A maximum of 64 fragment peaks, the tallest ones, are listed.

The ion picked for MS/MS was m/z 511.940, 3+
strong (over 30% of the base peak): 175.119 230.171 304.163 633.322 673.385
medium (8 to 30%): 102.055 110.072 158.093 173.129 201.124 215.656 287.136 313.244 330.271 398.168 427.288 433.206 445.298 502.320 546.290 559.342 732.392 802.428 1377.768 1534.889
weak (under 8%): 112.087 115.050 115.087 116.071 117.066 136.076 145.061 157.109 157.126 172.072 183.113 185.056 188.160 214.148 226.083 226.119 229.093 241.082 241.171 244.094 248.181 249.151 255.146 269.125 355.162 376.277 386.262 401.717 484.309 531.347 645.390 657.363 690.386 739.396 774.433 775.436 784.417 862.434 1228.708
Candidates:
- K[TMT6plex]SGGNEVSIEER, probability 0.70
- [TMT6plex]-KSGGNEVSIEER, probability 0.30
Protein: WD repeat-containing protein 43 (WDR43, Q15061); Species: Homo sapiens; Measured neutral mass: 1532.798 Da
Fragment matches, taking the likeliest candidate:
immonium E	102.055
immonium R-NH3	112.087
int GG	115.050
int SG-CO	117.066
int SG	145.061
y1-H2O	157.109
y1-NH3	158.093
int GN	172.072
int SI-CO	173.129
y1	175.119
int SI-H2O	183.113
int SI	201.124
b2-H2O++	214.148
int NE-H2O	226.083
int GGN	229.093
whole tag	230.171
int NE	244.094
y2-NH3	287.136
y2	304.163
a1	330.271
b6++	401.717
b2-H2O	427.288
y3	433.206
b2	445.298
b3-H2O	484.309
b3	502.320
a4	531.347
y4	546.290
b4	559.342
y5	633.322
a5	645.390
b5	673.385
y6	732.392
a6	774.433
b6-H2O	784.417
b6	802.428

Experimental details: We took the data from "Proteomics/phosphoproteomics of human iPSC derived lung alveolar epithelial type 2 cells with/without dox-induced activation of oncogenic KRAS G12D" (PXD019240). Sample origin: Homo sapiens. Experimental condition: strain: iPSC line with NKX2-1 GFP and SFTPC tdTomato reporters; material: iPSC-derived alveolar epithelial type 2 cells; genotype: doxycycline-inducible KRAS G12D in AAVS1; extract: whole proteome; tmt mix: doxycycline vs vehicle. Digested with trypsin. The instrument was Q Exactive HF-X. Fragments with a clear isotope pattern were recalculated as singly charged ions.